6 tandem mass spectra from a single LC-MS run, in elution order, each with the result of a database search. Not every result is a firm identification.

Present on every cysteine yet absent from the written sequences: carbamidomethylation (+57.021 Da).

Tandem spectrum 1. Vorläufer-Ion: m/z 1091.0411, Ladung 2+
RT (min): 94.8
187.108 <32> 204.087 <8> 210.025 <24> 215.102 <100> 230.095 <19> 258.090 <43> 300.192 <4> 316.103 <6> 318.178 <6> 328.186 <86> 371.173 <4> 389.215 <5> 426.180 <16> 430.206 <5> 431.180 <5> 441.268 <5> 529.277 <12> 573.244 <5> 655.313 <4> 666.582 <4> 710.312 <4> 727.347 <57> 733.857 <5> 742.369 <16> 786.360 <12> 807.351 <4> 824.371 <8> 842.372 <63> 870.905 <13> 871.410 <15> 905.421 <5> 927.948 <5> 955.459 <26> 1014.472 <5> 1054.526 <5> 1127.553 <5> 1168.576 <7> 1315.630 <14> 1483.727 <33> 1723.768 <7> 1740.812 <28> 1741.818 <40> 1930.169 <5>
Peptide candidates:
#1 DVILPCPAFNVIN[Deamidated]GGSHAGNK [very high]
Modified residues: deamidation on N13; Formula: C95H149N27O30S; Precursor mass error: -0.4 ppm; Stretches of unproven order: D1-V2, P5-C6, P7-A8, G14-H17, G19-K21
Peak annotations: 318.178 is y3, 389.215 is y4, 727.347 is y8, 842.372 is y9, 955.459 is y10, 1054.526 is y11, 1168.576 is y12, 1315.630 is y13, 1483.727 is y15, 742.369 is y15²⁺, 1740.812 is y17, 870.905 is y17²⁺, 215.102 is b2, 328.186 is b3, 441.268 is b4, 1127.553 is b10, 824.371 is y9-H2O, 733.857 is y15-NH3²⁺, 1723.768 is y17-NH3, 187.108 is a2, 300.192 is a3, 230.095 is int. PC-CO, 258.090 is int. PC, 371.173 is int. LPC, 426.180 is int. PCPA, 430.206 is int. PAFN, 529.277 is int. PAFNV, 871.410 is y17²⁺ isotope, 1741.818 is y17 isotope

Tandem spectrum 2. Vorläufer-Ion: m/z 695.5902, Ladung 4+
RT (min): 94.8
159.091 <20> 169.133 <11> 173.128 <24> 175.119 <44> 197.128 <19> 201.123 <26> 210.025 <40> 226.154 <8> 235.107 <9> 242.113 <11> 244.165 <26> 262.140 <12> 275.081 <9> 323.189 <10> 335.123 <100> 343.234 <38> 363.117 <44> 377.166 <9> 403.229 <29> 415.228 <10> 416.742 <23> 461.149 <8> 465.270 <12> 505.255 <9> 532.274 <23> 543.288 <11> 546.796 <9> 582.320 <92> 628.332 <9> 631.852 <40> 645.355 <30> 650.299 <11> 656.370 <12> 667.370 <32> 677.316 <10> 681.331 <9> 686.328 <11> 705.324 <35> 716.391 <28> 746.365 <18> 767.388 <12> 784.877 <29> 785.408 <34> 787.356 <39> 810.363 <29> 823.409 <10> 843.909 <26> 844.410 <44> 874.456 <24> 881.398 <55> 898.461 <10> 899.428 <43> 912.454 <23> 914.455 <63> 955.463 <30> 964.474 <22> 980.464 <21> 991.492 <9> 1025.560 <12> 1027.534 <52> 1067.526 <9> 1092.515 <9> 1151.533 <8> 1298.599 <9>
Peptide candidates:
#1 GTTGTQASFLQLFQGDHDKVEDLDR at M+1 [high]
Modified residues: none; Formula: C119H184N34O43; Stretches of unproven order: G1-L10, F13-Q14, G15-D18, V20-D22, L23-D24
Peak annotations: 175.119 is y1, 403.229 is y3, 746.365 is y6, 874.456 is y7, 1298.599 is y11, 787.356 is y13²⁺, 843.909 is y14²⁺, 964.474 is b10, 1092.515 is b11, 705.324 is y12-NH3²⁺, 899.428 is y15-NH3²⁺, 955.463 is y16-H2O²⁺, 242.113 is b3-H2O, 844.410 is y14²⁺ isotope

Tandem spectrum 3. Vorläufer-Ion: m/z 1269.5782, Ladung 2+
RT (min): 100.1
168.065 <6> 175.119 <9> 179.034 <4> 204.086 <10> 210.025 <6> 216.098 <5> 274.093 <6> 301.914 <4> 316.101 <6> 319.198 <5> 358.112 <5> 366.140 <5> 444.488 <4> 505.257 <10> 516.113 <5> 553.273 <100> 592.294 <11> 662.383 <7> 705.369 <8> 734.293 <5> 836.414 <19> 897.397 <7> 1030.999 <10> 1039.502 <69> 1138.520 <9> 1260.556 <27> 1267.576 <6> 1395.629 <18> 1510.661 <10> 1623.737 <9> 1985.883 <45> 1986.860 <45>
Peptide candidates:
#1 AEGSDVANAVLDGNDCIMLSGETAK at M+1 [high]
Modified residues: only the fixed ones; Formula: C102H169N29O42S2; From protein: Pyruvate kinase (pk, B5DGU1); Species: Salmo salar; Stretches of unproven order: A1-D5, V6-V10, G13-I17, G21-E22, T23-K25
Peak annotations: 319.198 is y3, 505.257 is y5, 592.294 is y6, 705.369 is y7, 836.414 is y8, 1395.629 is y13, 1510.661 is y14, 1623.737 is y15, 1039.502 is y20²⁺, 1030.999 is y20-NH3²⁺, 897.397 is b10-NH3, 1260.556 is p-NH3²⁺

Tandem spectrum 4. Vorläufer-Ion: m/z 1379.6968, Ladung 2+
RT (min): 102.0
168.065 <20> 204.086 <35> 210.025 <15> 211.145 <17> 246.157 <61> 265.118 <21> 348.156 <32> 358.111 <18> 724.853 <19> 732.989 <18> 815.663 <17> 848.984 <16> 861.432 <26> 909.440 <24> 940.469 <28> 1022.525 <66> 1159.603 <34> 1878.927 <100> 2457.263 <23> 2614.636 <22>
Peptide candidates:
#1 TYTITGLEPGTSYTIHIYTINGDAR at M+1 [high]
Modified residues: none; Formula: C123H189N31O41; Stretches of unproven order: T1-Y2, T3-E8, P9-H16, Y18-D23, A24-R25
Peak annotations: 246.157 is y2, 909.440 is y8, 1022.525 is y9, 1878.927 is y17, 265.118 is b2, 348.156 is b3-H2O, 861.432 is b8-H2O

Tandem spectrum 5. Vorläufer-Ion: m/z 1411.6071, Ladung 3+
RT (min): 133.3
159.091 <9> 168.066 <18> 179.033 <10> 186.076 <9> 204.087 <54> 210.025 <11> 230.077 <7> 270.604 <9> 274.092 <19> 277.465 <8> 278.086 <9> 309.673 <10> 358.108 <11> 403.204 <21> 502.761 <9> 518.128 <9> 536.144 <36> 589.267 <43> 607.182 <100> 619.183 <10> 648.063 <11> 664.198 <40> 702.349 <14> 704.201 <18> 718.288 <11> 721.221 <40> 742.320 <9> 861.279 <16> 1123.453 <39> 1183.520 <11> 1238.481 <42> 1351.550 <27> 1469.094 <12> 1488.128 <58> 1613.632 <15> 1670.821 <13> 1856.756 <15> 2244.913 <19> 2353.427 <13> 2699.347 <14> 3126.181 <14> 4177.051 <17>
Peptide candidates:
#1 CYDNAGGASYVVGQTWEKPYQGWMMIDCTCLGEGNGR at M+2 [low]
#2 CYDNAGGASYVVGQ[Deamidated]TWEKPYQGWMMIDCTCLGEGNGR at M+1 [very low]
Either deamidation, or the instrument picked a heavier isotope.
From protein: Fibronectin (LOC100380696, A0ABM3D8R4); Species: Salmo salar
Peak annotations, assuming the first: 403.204 is y4, 589.267 is y6, 702.349 is y7, 1123.453 is y10, 1238.481 is y11, 1351.550 is y12, 1613.632 is y14, 1856.756 is y16, 2244.913 is y19, 536.144 is b4-NH3, 607.182 is b5-NH3, 664.198 is b6-NH3, 721.221 is b7-NH3, 1488.128 is b26-H2O²⁺, 230.077 is int. DN, 159.091 is Imm-W

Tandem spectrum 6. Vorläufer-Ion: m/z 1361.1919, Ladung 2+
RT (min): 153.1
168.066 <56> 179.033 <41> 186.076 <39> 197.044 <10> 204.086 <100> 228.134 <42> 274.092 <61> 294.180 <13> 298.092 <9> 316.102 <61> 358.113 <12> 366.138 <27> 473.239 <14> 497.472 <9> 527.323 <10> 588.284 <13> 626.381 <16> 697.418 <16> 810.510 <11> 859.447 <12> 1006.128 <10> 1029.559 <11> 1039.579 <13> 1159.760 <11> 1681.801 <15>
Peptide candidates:
#1 KGVEIVAINDPFIDLDYMVYMFK at M+1 [high]
Modified residues: none; Formula: C128H194N26O35S2; Stretches of unproven order: K1-I5, N9-D10, P11-V19, Y20-M21, F22-K23
Peak annotations: 294.180 is y2, 588.284 is y4, 1681.801 is y13, 527.323 is b5, 626.381 is b6, 697.418 is b7, 810.510 is b8, 1039.579 is b10

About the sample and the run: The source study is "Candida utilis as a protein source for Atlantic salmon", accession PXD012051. Derived from Salmo salar. Conditions of this sample: material: blood plasma. The protease used was trypsin. Which instrument? Q Exactive.